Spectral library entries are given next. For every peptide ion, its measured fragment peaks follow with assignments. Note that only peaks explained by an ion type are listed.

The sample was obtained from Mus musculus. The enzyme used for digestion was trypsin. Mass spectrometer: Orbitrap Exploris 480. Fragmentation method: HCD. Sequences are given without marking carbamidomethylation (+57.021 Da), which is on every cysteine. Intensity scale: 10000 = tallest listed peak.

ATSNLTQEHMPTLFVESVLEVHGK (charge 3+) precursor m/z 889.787
110.07|8472 [imm H] 120.08|10000 [imm F] 129.10|7938 [y1-18]
145.10|2869 [a2] 147.11|3437 [y1] 173.09|3650 [b2]
204.14|2673 [y2] 341.19|8210 [y3] 440.26|4015 [y4]
569.31|2978 [y5] 682.39|5530 [y6] 868.49|5676 [y8]
982.47|2410 [b9] 997.53|6978 [y9] 1079.58|2556 [y10-17]
1096.61|3923 [y10] 1113.50|2490 [b10] 1243.65|2498 [y11]
Reliability: 99%